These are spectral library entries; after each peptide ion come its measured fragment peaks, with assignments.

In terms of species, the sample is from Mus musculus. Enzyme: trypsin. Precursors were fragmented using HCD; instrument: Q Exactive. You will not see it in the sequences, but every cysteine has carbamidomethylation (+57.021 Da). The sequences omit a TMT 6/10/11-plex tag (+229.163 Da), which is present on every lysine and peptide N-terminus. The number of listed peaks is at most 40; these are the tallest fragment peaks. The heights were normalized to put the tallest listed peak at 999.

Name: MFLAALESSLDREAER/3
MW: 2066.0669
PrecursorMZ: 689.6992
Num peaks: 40
102.055 100 immonium E
110.072 84
112.087 125 immonium R-NH3
116.071 134
120.081 236 immonium F
157.134 103 internal LA-CO
158.093 137 y1-NH3
175.119 999 y1
185.129 94 internal LA
186.153 70
230.171 856 tag ion
233.165 76 internal FL-CO
243.134 93 internal LE
261.161 70 internal FL
330.675 605 y5++
333.216 183 a1
361.211 388 b1
375.199 203 y3
376.276 171
480.285 80 a2
486.231 164 y4-H2O
504.242 229 y4
508.280 394 b2
531.763 291 y9++
600.310 91
621.364 501 b3
643.317 131 y5-NH3
660.342 98 y5
684.028 66 prec-NH3+++
692.401 688 b4
758.342 99 y6-NH3
763.438 583 b5
854.444 94
876.522 110 b6
947.484 125
955.479 125
955.982 168
958.476 80
1002.486 75
1045.492 122 y9-NH3
Probability: 0.99

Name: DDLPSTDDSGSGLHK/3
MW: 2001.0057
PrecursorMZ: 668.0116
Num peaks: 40
110.072 604 immonium H
120.081 159
153.077 89
158.093 68
158.118 96
175.119 287
181.072 99
183.150 153
197.092 85
230.171 722 tag ion
235.119 133
248.166 67
257.125 117
257.171 580 y2++
330.193 109
345.198 123 b1
353.182 119
359.029 101
376.276 999 y1
388.241 74
433.298 320
457.767 76 y7++
460.225 944 b2
513.336 615 y2
521.285 79
548.326 114
573.309 765 b3
618.313 69
639.357 125
650.328 157
661.409 92
683.439 108 y4
685.317 138
732.446 189
739.383 80 b5-H2O
757.394 113 b5
847.474 119
948.522 104
973.468 69 b7
1088.493 102 b8
Probability: 0.99

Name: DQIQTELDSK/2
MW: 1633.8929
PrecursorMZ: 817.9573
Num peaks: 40
110.072 40
136.076 40
149.045 76
158.093 39
167.056 82
175.119 260
176.160 84
188.160 110
225.043 38
230.170 999 tag ion
239.095 123
272.172 294
273.213 124
299.062 472
344.977 109
345.198 548 b1
355.071 38
359.029 207
362.224 79
376.276 524 y1
415.037 81
445.262 155 a2
463.308 896 y2
473.256 546 b2
489.360 140
536.267 64
558.345 184 a3
578.334 130 y3
586.339 241 b3
691.419 102 y4
714.399 218 b4
774.490 38
775.495 62
815.444 74 b5
921.511 162 y6
944.489 108 b6
1033.544 60
1172.597 156 b8
1477.769 105
1479.782 121
Probability: 0.99

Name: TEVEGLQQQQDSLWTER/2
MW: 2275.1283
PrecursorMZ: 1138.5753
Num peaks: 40
112.087 108 immonium R-NH3
116.071 61
120.081 54
138.055 62
159.092 105 immonium W
175.119 519 y1
176.160 95
188.160 203
196.471 58
213.304 53
230.171 868 tag ion
240.098 71
242.149 55 internal LQ
259.196 81
290.986 52
303.223 110 a1
310.732 76
331.219 375 b1
366.127 64
376.278 67
393.164 57
405.210 76 y3
411.817 58
432.266 261 a2
450.950 59
460.261 999 b2
489.247 68
502.830 57
531.335 109 a3
559.330 351 b3
591.288 110 y4
688.373 232 b4
745.393 329 b5
791.405 354 y6
858.476 266 b6
984.011 69
986.533 91 b7
1330.928 78
1561.588 76
1588.760 84 y13
Probability: 0.99